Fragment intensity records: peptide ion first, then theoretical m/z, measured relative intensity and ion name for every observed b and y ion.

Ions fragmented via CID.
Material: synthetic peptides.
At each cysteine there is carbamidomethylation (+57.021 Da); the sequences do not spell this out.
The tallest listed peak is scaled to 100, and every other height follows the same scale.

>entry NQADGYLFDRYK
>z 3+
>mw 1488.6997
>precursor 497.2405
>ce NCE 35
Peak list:
[147.1128 1] <y1>
[233.6423 2] <y3 2+>
[243.1088 7] <b2>
[291.1557 1] <y4 2+>
[314.1459 1] <b3>
[364.6899 1] <y5 2+>
[421.2320 1] <y6 2+>
[466.2773 5] <y3>
[486.1943 100] <b5>
[502.7636 1] <y7 2+>
[531.2744 11] <y8 2+>
[581.3042 1] <y4>
[588.7878 21] <y9 2+>
[624.3064 90] <y10 2+>
[649.2576 2] <b6>
[672.3044 1] <b11 2+>
[688.3357 3] <y11 2+>
[728.3726 1] <y5>
[762.3417 1] <b7>
[841.4567 1] <y6>
[1024.4370 1] <b9>
$$$$

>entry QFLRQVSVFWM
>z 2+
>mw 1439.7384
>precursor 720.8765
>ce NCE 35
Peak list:
[276.1343 1] <b2>
[336.1376 22] <y2>
[337.1927 4] <b5 2+>
[386.7269 1] <b6 2+>
[389.2183 2] <b3>
[430.2429 1] <b7 2+>
[479.7771 3] <b8 2+>
[483.2061 42] <y3>
[545.3195 8] <b4>
[553.3113 21] <b9 2+>
[582.2745 7] <y4>
[583.3130 3] <y9 2+>
[646.3510 75] <b10 2+>
[656.8472 2] <y10 2+>
[669.3065 13] <y5>
[673.3780 4] <b5>
[768.3749 3] <y6>
[772.4464 21] <b6>
[859.4785 9] <b7>
[896.4335 1] <y7>
[958.5469 100] <b8>
[1052.5345 2] <y8>
[1105.6152 63] <b9>
[1165.6187 2] <y9>
[1291.6946 1] <b10>
[1312.6871 1] <y10>
$$$$

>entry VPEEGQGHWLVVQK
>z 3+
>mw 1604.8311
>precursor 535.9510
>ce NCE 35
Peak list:
[197.1284 4] <b2>
[237.1577 1] <y4 2+>
[275.1714 1] <y2>
[326.1711 2] <b3>
[374.2398 3] <y3>
[386.7394 2] <y6 2+>
[417.6907 12] <b8 2+>
[455.2137 5] <b4>
[455.2689 5] <y7 2+>
[473.3082 7] <y4>
[483.7796 5] <y8 2+>
[510.7303 9] <b9 2+>
[512.2351 2] <b5>
[547.8089 1] <y9 2+>
[567.2723 8] <b10 2+>
[576.3196 14] <y10 2+>
[586.3923 11] <y5>
[616.8066 12] <b11 2+>
[640.2937 1] <b6>
[640.8409 13] <y11 2+>
[666.3408 4] <b12 2+>
[697.3151 2] <b7>
[705.3622 73] <y12 2+>
[730.3701 6] <b13 2+>
[753.8886 100] <y13 2+>
[772.4716 12] <y6>
[834.3741 4] <b8>
[909.5305 1] <y7>
[966.5519 1] <y8>
[1020.4534 1] <b9>
[1094.6106 1] <y9>
[1133.5375 1] <b10>
[1232.6058 2] <b11>
[1331.6743 1] <b12>
$$$$

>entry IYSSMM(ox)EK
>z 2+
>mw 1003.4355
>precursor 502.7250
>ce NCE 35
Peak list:
[147.1128 1] <y1>
[276.1554 2] <y2>
[277.1547 28] <b2>
[321.1353 1] <y5 2+>
[364.1867 5] <b3>
[423.1908 1] <y3>
[446.1830 2] <y7 2+>
[451.2187 1] <b4>
[554.2313 2] <y4>
[582.2592 1] <b5>
[641.2633 7] <y5>
[728.2953 100] <y6>
[729.2946 33] <b6>
[858.3372 1] <b7>
[891.3586 6] <y7>
$$$$

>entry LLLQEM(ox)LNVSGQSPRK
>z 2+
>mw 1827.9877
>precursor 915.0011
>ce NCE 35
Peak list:
[303.2139 1] <y2>
[340.2595 3] <b3>
[400.2667 24] <y3>
[468.3181 8] <b4>
[487.2987 28] <y4>
[543.3067 4] <y10 2+>
[597.3607 20] <b5>
[615.3573 16] <y5>
[616.8244 8] <y11 2+>
[672.3787 47] <y6>
[681.3457 10] <y12 2+>
[744.3961 15] <b6>
[745.3750 24] <y13 2+>
[759.4108 100] <y7>
[801.9171 84] <y14 2+>
[841.9484 23] <b15 2+>
[857.4801 27] <b7>
[858.4591 45] <y15 2+>
[858.4792 45] <y8>
[971.5230 6] <b8>
[972.5221 56] <y9>
[1070.5914 21] <b9>
[1085.6062 39] <y10>
[1157.6234 8] <b10>
[1214.6449 7] <b11>
[1232.6416 23] <y11>
[1342.7035 14] <b12>
[1361.6842 22] <y12>
[1429.7356 8] <b13>
[1489.7428 11] <y13>
[1526.7883 1] <b14>
[1602.8268 2] <y14>
[1682.8894 1] <b15>
$$$$

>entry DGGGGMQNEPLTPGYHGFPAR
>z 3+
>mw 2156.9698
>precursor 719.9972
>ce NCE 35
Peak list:
[230.0771 1] <b3>
[246.1561 1] <y2>
[274.1530 1] <y5 2+>
[287.0986 1] <b4>
[343.2088 4] <y3>
[344.1201 2] <b5>
[424.2141 2] <y7 2+>
[452.7249 3] <y8 2+>
[475.1606 4] <b6>
[490.2773 3] <y4>
[501.2512 44] <y9 2+>
[547.2987 8] <y5>
[551.7751 11] <y10 2+>
[603.2191 7] <b7>
[608.3171 5] <y11 2+>
[656.8435 100] <y12 2+>
[684.3576 13] <y6>
[778.3862 41] <y14 2+>
[806.3464 15] <b16 2+>
[834.8572 16] <b17 2+>
[842.4155 31] <y15 2+>
[846.3047 19] <b9>
[847.4210 9] <y7>
[904.4424 3] <y8>
[907.9358 6] <y16 2+>
[908.3914 19] <b18 2+>
[936.4465 18] <y17 2+>
[943.3574 2] <b10>
[964.9572 5] <y18 2+>
[992.4363 4] <b20 2+>
[993.4680 4] <y19 2+>
[1001.4952 15] <y9>
[1056.4415 4] <b11>
[1102.5428 3] <y10>
[1157.4891 8] <b12>
[1215.6270 1] <y11>
[1254.5419 1] <b13>
[1311.5634 2] <b14>
[1312.6797 3] <y12>
[1441.7223 1] <y13>
[1474.6267 1] <b15>
[1611.6857 1] <b16>
$$$$

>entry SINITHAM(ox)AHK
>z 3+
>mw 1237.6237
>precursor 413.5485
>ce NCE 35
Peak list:
[142.5895 1] <y2 2+>
[147.1128 2] <y1>
[178.1080 1] <y3 2+>
[201.1234 100] <b2>
[284.1717 1] <y2>
[287.1443 3] <y5 2+>
[315.1663 14] <b3>
[333.6821 2] <b6 2+>
[355.6738 8] <y6 2+>
[369.2007 3] <b7 2+>
[406.1976 59] <y7 2+>
[428.2504 6] <b4>
[442.7184 1] <b8 2+>
[462.7396 63] <y8 2+>
[478.2369 1] <b9 2+>
[502.2442 8] <y4>
[529.2980 2] <b5>
[546.7664 8] <b10 2+>
[573.2814 4] <y5>
[576.3032 12] <y10 2+>
[666.3569 1] <b6>
[710.3403 3] <y6>
[737.3940 1] <b7>
[811.3879 5] <y7>
[924.4720 1] <y8>
[955.4666 1] <b9>
$$$$

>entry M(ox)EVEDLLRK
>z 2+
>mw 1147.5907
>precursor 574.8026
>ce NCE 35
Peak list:
[277.0853 34] <b2>
[303.2139 17] <y2>
[322.7081 1] <y5 2+>
[376.1537 63] <b3>
[387.2294 2] <y6 2+>
[416.2980 15] <y3>
[436.7636 36] <y7 2+>
[501.7499 21] <b8 2+>
[505.1963 18] <b4>
[529.3820 100] <y4>
[620.2232 33] <b5>
[644.4090 48] <y5>
[733.3073 3] <b6>
[773.4516 98] <y6>
[846.3914 7] <b7>
[872.5200 84] <y7>
[1001.5626 6] <y8>
[1002.4924 30] <b8>
$$$$

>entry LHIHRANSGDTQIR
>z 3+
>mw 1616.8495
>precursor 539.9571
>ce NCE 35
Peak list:
[175.1190 1] <y1>
[251.1503 21] <b2>
[288.2030 1] <y2>
[329.2008 1] <b5 2+>
[364.2343 10] <b3>
[388.6985 1] <y7 2+>
[416.2616 1] <y3>
[421.7408 2] <b7 2+>
[445.7200 1] <y8 2+>
[465.2568 1] <b8 2+>
[481.2385 1] <y9 2+>
[493.7676 1] <b9 2+>
[501.2932 1] <b4>
[517.3093 7] <y4>
[551.2811 4] <b10 2+>
[559.2891 6] <y10 2+>
[601.8049 1] <b11 2+>
[627.8185 39] <y11 2+>
[632.3362 1] <y5>
[657.3943 1] <b5>
[665.8342 2] <b12 2+>
[684.3605 100] <y12 2+>
[689.3577 1] <y6>
[722.3762 1] <b13 2+>
[728.4315 1] <b6>
[752.8900 2] <y13 2+>
[776.3897 1] <y7>
[842.4744 1] <b7>
[890.4326 1] <y8>
[929.5064 1] <b8>
[961.4697 1] <y9>
$$$$

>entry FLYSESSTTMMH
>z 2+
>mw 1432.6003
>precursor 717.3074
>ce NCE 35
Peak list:
[261.1598 24] <b2>
[287.1172 4] <y2>
[354.1462 1] <y6 2+>
[418.1577 13] <y3>
[424.2231 14] <b3>
[462.1835 1] <y8 2+>
[505.6995 1] <y9 2+>
[511.2551 7] <b4>
[519.2054 21] <y4>
[587.2312 55] <y10 2+>
[620.2531 23] <y5>
[640.2977 21] <b5>
[643.7732 5] <y11 2+>
[707.2851 19] <y6>
[727.3297 4] <b6>
[794.3171 93] <y7>
[814.3618 4] <b7>
[915.4094 4] <b8>
[923.3597 37] <y8>
[1010.3918 86] <y9>
[1016.4571 3] <b9>
[1147.4976 2] <b10>
[1173.4551 100] <y10>
[1278.5381 3] <b11>
[1286.5392 2] <y11>
$$$$

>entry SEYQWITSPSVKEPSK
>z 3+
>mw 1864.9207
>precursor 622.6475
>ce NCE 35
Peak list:
[217.0819 8] <b2>
[234.1448 1] <y2>
[331.1976 2] <y3>
[344.2054 1] <y6 2+>
[380.1452 4] <b3>
[387.7214 1] <y7 2+>
[436.2478 9] <y8 2+>
[460.2402 1] <y4>
[479.7638 8] <y9 2+>
[508.2038 6] <b4>
[530.2877 21] <y10 2+>
[586.8297 33] <y11 2+>
[588.3351 8] <y5>
[679.8694 54] <y12 2+>
[687.4036 1] <y6>
[694.2831 6] <b5>
[743.8986 23] <y13 2+>
[768.3724 1] <b13 2+>
[774.4356 1] <y7>
[807.3672 5] <b6>
[816.8989 2] <b14 2+>
[825.4303 100] <y14 2+>
[860.4149 1] <b15 2+>
[871.4883 1] <y8>
[889.9516 2] <y15 2+>
[908.4149 2] <b7>
[958.5204 1] <y9>
[995.4469 1] <b8>
[1059.5681 1] <y10>
[1092.4996 1] <b9>
[1172.6521 1] <y11>
[1278.6001 1] <b11>
[1358.7314 1] <y12>
[1535.7377 1] <b13>
$$$$

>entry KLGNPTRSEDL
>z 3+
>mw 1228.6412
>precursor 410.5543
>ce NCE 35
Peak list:
[132.1019 7] <y1>
[150.1075 1] <b3 2+>
[207.1290 1] <b4 2+>
[242.1863 2] <b2>
[247.1288 7] <y2>
[299.2078 1] <b3>
[306.1792 8] <b6 2+>
[310.1559 1] <y5 2+>
[360.6798 21] <y6 2+>
[376.1714 2] <y3>
[384.2298 9] <b7 2+>
[413.2507 1] <b4>
[427.7458 1] <b8 2+>
[463.2035 3] <y4>
[466.2276 1] <y8 2+>
[492.2671 28] <b9 2+>
[494.7383 31] <y9 2+>
[510.3035 1] <b5>
[549.7805 100] <b10 2+>
[611.3511 1] <b6>
[619.3046 8] <y5>
[720.3522 1] <y6>
[817.4050 1] <y7>
$$$$

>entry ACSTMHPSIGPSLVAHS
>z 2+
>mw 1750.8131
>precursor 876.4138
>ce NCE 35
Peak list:
[314.1459 5] <y3>
[319.1071 1] <b3>
[384.2060 2] <y8 2+>
[413.2143 6] <y4>
[484.2640 5] <y10 2+>
[493.2151 3] <b9 2+>
[526.2984 6] <y5>
[532.7904 2] <y11 2+>
[551.1953 4] <b5>
[570.2523 4] <b11 2+>
[601.3198 8] <y12 2+>
[613.3304 6] <y6>
[666.8401 3] <y13 2+>
[670.3103 12] <b13 2+>
[688.2542 52] <b6>
[710.3832 8] <y7>
[717.3639 6] <y14 2+>
[719.8445 6] <b14 2+>
[755.3630 10] <b15 2+>
[760.8799 14] <y15 2+>
[767.4046 40] <y8>
[785.3069 10] <b7>
[823.8925 100] <b16 2+>
[840.8953 19] <y16 2+>
[880.4887 2] <y9>
[967.5208 18] <y10>
[985.4230 21] <b9>
[1042.4445 7] <b10>
[1064.5735 89] <y11>
[1201.6324 14] <y12>
[1226.5293 2] <b12>
[1332.6729 2] <y13>
[1339.6133 7] <b13>
[1433.7206 1] <y14>
[1438.6818 20] <b14>
[1509.7189 29] <b15>
[1520.7526 1] <y15>
$$$$